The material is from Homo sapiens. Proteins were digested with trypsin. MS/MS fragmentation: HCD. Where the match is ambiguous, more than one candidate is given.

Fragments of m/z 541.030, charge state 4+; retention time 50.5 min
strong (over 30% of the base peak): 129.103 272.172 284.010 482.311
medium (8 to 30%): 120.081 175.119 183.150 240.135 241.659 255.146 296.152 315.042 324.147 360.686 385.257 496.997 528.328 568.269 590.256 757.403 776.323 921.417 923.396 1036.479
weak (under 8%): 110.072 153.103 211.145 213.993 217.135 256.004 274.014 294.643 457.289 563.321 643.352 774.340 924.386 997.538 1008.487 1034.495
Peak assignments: {"y1 +R": 175.119, "y2 +P": 272.172, "y3 +L": 385.257, "y4 +P": 482.311, "y4++": 241.659, "y8": 997.538, "y9++ +K": 563.321, "b4": 590.256, "b6 +EG": 776.323, "b7 +F": 923.396, "b8 +I": 1036.479, "y2-NH3": 255.146, "a8": 1008.487, "int(PL-CO)": 183.150, "int(PL)": 211.145, "F immonium": 120.081}
Rank 1: (ac)-FREDEGFIKEEEKPLPR, confident, 99%
Elemental formula: C97H149N25O31
Explained intensity: 47%
Bonds covered: 9 of 16
Protein: Potassium voltage-gated channel subfamily A member 5 (KCNA5, P22460)
Protein positions: 213-229
Organism: Homo sapiens